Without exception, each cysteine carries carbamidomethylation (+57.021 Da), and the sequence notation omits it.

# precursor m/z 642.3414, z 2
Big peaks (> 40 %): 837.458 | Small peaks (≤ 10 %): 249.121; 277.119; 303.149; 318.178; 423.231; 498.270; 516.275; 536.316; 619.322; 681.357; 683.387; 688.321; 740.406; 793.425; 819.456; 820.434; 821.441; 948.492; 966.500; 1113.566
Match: GLFEPGFITFR
Estimated probability: 50%
Could also be: GIFEPGFITFR 50%
Mass alone cannot separate the I and L versions.
Peaks accounted for (first sequence): 249.121 internal-TF | 277.119 internal-FE | 318.178 b3 | 423.231 y3 | 536.316 y4 | 683.387 y5 | 740.406 y6 | 820.434 y7-NH3 | 821.441 y7-NH3 isotope | 837.458 y7 | 948.492 y8-H2O | 966.500 y8 | 1113.566 y9

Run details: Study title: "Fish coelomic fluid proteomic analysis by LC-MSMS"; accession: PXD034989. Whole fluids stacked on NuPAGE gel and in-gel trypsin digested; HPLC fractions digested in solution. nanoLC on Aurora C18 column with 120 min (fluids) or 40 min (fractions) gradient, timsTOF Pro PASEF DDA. Proteins were digested with trypsin. Note that the instrument was timsTOF Pro.